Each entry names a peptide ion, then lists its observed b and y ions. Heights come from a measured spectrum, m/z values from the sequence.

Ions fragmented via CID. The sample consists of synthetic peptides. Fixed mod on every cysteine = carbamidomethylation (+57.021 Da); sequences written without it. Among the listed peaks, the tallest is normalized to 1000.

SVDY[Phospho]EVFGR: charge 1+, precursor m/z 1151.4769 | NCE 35
[379.209,60][y3] [478.277,120][y4] [545.164,10][b4] [607.320,20][y5]
[674.207,60][b5] [773.275,50][b6] [850.349,1000][y6] [920.344,20][b7]
[965.376,100][y7] [977.365,10][b8] [1064.445,20][y8]

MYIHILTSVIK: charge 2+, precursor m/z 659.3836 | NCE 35
[260.197,110][y2] [295.111,330][b2] [359.265,40][y3] [387.260,20][y7^2+]
[408.195,100][b3] [446.297,200][y4] [455.790,780][y8^2+] [512.332,810][y9^2+]
[529.789,20][b9^2+] [545.254,480][b4] [547.345,300][y5] [593.863,230][y10^2+]
[771.422,190][b6] [773.513,880][y7] [872.470,110][b7] [910.572,1000][y8]
[959.502,30][b8] [1023.656,330][y9] [1058.570,70][b9] [1171.654,170][b10]
[1186.719,50][y10]

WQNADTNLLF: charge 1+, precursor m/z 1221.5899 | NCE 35
[429.188,30][b3] [500.225,50][b4] [615.252,120][b5] [716.300,60][b6]
[722.372,30][y6] [793.409,20][y7] [830.343,80][b7] [907.452,110][y8]
[943.427,510][b8] [1035.510,10][y9] [1056.511,1000][b9]

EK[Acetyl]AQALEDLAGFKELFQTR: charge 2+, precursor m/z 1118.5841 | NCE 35
[371.193,40][b3] [404.225,80][y3] [499.251,40][b4] [551.294,150][y4]
[570.288,50][b5] [598.825,30][y10^2+] [655.367,30][y11^2+] [664.378,340][y5]
[683.372,80][b6] [712.880,20][y12^2+] [722.378,20][b13^2+] [777.402,50][y13^2+]
[793.420,420][y6] [812.415,70][b7] [833.944,60][y14^2+] [843.441,10][b15^2+]
[869.462,180][y15^2+] [921.515,480][y7] [927.442,160][b8] [933.491,150][y16^2+]
[969.010,510][y17^2+] [981.004,30][b17^2+] [1031.528,20][b18^2+] [1040.526,80][b9]
[1054.063,360][y18^2+] [1068.584,180][y8] [1111.563,50][b10] [1125.605,690][y9]
[1168.584,40][b11] [1196.642,720][y10] [1309.726,1000][y11] [1315.653,110][b12]
[1424.753,550][y12] [1443.748,20][b13] [1553.796,480][y13] [1572.790,120][b14]
[1666.880,310][y14] [1685.875,80][b15] [1737.917,190][y15] [1832.943,40][b16]
[1865.976,40][y16] [1937.013,30][y17] [1961.001,20][b17]

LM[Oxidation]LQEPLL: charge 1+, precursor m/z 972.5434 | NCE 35
[342.239,50][y3] [374.211,40][b3] [471.281,80][y4] [502.269,100][b4]
[599.340,40][y5] [631.312,1000][b5] [712.424,110][y6] [728.365,40][b6]
[841.449,560][b7] [859.459,20][y7]

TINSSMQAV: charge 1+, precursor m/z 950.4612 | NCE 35
[317.182,20][y3] [329.182,10][b3] [416.214,20][b4] [448.222,50][y4]
[503.246,50][b5] [535.254,30][y5] [622.286,60][y6] [634.286,110][b6]
[736.329,200][y7] [762.345,380][b7] [833.382,1000][b8]

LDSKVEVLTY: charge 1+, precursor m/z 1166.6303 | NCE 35
[444.245,60][b4] [543.314,240][b5] [624.324,20][y5] [672.356,220][b6]
[723.392,10][y6] [771.425,680][b7] [851.487,30][y7] [884.509,1000][b8]
[938.519,500][y8] [985.556,950][b9]

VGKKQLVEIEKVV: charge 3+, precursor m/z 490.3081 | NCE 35
[157.097,40][b2] [173.128,10][y3^2+] [207.147,10][b4^2+] [217.155,150][y2]
[271.176,60][b5^2+] [285.192,20][b3] [294.192,70][y5^2+] [327.719,100][b6^2+]
[345.250,90][y3] [358.713,80][y6^2+] [377.253,520][b7^2+] [408.247,100][y7^2+]
[413.287,80][b4] [441.774,830][b8^2+] [464.789,40][y8^2+] [474.292,160][y4]
[498.316,100][b9^2+] [528.819,40][y9^2+] [541.346,80][b5] [562.837,380][b10^2+]
[587.376,390][y5] [592.866,120][y10^2+] [626.885,580][b11^2+] [654.430,470][b6]
[656.914,120][y11^2+] [676.419,1000][b12^2+] [685.424,500][y12^2+] [716.419,520][y6]
[753.498,140][b7] [815.487,60][y7] [882.541,50][b8] [995.625,30][b9]
[1124.667,40][b10]